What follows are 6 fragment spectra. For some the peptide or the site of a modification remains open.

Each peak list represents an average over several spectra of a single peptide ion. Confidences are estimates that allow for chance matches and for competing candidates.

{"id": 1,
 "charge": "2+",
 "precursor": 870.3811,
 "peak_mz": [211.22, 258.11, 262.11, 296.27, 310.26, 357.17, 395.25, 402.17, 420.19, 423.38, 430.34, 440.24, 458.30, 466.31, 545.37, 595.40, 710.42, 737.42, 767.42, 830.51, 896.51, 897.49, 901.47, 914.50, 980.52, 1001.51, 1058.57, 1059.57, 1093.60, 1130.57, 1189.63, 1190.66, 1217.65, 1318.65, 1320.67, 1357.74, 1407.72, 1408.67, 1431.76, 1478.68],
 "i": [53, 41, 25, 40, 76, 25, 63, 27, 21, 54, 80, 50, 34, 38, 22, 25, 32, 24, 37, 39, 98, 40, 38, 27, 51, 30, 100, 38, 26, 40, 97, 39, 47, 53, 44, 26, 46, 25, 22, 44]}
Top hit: C(cam)TASMMGSGYFTSLAR
P(correct): 90%
Modified residues: carbamidomethylation on C1
Theoretical neutral mass: 1738.7477 Da
Marked peaks: 262.11 b2; 402.17 b4-H2O; 420.19 b4; 595.40 y11++; 914.50 y8; 1001.51 y9; 1058.57 y10; 1059.57 y10 isotope; 1189.63 y11; 1190.66 y11 isotope; 1320.67 y12; 1407.72 y13; 1408.67 y13 isotope; 1478.68 y14

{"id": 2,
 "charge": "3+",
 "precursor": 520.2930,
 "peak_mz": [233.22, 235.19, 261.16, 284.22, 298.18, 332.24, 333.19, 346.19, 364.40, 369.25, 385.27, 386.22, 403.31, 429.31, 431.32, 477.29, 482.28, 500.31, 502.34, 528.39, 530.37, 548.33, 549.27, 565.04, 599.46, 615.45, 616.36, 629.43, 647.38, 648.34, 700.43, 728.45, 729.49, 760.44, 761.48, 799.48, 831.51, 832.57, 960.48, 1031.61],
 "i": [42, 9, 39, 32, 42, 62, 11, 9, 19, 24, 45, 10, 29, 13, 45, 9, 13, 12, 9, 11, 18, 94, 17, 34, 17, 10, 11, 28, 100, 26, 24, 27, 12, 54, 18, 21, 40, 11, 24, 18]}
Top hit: FLAVPAEAL(+6)VYTMK
P(correct): 99%
Modified residues: a heavy SILAC label on L9
Theoretical neutral mass: 1557.8572 Da
Marked peaks: 233.22 a2; 261.16 b2; 332.24 b3; 403.31 a4; 431.32 b4; 500.31 b10-H2O++ or a5; 528.39 b5; 565.04 y10++; 599.46 b6; 728.45 b7; 729.49 b7 isotope; 760.44 y6; 761.48 y6 isotope; 799.48 b8; 831.51 y7; 832.57 y7 isotope; 960.48 y8; 1031.61 y9

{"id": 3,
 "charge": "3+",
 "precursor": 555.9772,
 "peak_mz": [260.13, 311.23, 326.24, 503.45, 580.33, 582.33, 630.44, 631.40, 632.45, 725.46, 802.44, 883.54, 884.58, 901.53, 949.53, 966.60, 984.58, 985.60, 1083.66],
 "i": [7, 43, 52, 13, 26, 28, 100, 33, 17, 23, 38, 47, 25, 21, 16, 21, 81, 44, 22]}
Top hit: E(pyro)LTPAAVTGTLTTPVGR
P(correct): 60%
Marked peaks: 326.24 b3; 630.44 y6; 631.40 y6 isotope; 725.46 y7-H2O; 901.53 y9; 1083.66 y11-H2O

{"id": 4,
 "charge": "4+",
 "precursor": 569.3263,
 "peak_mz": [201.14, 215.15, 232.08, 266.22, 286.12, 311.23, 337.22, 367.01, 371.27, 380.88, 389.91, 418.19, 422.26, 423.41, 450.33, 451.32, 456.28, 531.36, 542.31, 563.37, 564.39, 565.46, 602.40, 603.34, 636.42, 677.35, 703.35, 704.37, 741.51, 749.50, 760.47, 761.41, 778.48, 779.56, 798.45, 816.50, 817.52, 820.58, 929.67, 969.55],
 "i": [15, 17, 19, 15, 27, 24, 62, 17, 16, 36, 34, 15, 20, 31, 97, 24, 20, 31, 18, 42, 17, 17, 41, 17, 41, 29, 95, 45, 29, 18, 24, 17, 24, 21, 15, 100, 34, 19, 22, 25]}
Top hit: AC(cam)IGIITNPVNTTVAIAAEVL(+6)K
P(correct): 90%
Modified residues: carbamidomethylation on C2 and a heavy SILAC label on L21
Theoretical neutral mass: 2273.2760 Da
Marked peaks: 232.08 b2; 266.22 y2; 636.42 y6; 749.50 y7; 820.58 y8

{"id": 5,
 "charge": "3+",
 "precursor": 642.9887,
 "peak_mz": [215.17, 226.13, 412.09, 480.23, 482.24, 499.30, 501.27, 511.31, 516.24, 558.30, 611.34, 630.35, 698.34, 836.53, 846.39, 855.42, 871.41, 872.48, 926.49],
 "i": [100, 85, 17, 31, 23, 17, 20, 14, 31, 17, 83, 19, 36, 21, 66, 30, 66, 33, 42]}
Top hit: EIADSLNQLPQQQTDAR
P(correct): 60%
Marked peaks: 215.17 a2; 499.30 b5-NH3; 516.24 b5; 611.34 b6-H2O; 846.39 y7; 871.41 b8; 872.48 b8 isotope

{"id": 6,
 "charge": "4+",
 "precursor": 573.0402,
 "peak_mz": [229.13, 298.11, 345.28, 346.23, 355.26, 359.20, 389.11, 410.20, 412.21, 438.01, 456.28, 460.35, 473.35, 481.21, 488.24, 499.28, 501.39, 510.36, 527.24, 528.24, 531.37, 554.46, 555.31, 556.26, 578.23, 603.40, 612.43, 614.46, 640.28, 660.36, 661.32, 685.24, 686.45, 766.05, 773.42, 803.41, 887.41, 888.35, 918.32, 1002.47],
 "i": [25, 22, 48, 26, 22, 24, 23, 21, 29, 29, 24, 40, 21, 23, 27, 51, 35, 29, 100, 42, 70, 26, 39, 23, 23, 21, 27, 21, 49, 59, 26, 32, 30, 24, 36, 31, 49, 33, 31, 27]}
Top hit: AGLADAIC(cam)DLVSTGATLEAN(deam)GLR
P(correct): 99%
Modified residues: carbamidomethylation on C8 and deamidation on N20
Theoretical neutral mass: 2288.1318 Da
Marked peaks: 345.28 y3; 410.20 b5-H2O; 438.01 y8++; 460.35 y4; 473.35 y9++; 481.21 b6-H2O; 499.28 b6; 531.37 y5; 612.43 b7; 660.36 y6; 661.32 y6 isotope; 773.42 y7; 887.41 b9; 888.35 b9 isotope; 1002.47 y10

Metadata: The sample originates from Escherichia coli. These are HCD spectra. MS2 resolution: low (0.5 m/z tolerance).